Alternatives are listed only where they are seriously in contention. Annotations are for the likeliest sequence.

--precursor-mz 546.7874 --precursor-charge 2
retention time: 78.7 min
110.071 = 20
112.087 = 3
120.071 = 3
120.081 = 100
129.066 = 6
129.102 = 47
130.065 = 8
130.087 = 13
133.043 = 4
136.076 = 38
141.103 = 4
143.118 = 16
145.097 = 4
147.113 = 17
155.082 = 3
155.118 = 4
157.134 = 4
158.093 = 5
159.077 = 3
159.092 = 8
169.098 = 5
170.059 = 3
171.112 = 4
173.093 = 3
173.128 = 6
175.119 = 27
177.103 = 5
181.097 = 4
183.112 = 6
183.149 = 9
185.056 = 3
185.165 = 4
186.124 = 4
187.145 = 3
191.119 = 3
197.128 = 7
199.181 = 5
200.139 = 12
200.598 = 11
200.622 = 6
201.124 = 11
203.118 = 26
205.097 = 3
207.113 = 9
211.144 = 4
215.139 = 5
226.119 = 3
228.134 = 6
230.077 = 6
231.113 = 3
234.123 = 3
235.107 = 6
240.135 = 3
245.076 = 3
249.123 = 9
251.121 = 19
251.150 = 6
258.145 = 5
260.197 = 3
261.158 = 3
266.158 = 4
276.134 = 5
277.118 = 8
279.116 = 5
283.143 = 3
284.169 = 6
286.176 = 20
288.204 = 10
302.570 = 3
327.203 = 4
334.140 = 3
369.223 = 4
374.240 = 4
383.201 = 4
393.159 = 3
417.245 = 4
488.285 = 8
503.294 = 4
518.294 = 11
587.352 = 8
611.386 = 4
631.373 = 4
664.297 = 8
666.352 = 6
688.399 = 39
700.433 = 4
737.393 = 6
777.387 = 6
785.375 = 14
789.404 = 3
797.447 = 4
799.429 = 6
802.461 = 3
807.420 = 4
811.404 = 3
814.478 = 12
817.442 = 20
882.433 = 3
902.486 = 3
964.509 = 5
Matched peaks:
* 112.087 = immonium R-NH3
* 120.081 = immonium F
* 129.066 = b2
* 158.093 = y1-NH3
* 175.119 = y1
* 276.134 = b3
* 288.204 = y2
* 334.140 = int. FEG
* 417.245 = y3
* 518.294 = y4
* 631.373 = y5
* 688.399 = y6
* 799.429 = y7-H2O
* 817.442 = y7
* 964.509 = y8
Sequences that fit: {"GAFEGLTELR": "99%"}
Chemical formula: C48H77N13O16 | Monoisotopic mass: 1091.5611 Da | Share of listed intensity explained: 29% | Bonds covered: 8 of 9 | From protein: Uncharacterized protein (GEV33_013957, A0A8J6LDD9) | Location: 2303-2312

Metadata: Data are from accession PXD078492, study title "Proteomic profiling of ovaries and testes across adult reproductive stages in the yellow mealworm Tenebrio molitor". Organism(s): Tenebrio molitor. The sample: material: ovary; time: 1 days post-eclosion. Digestion: trypsin. Instrument = Q Exactive HF; fragmentation = HCD.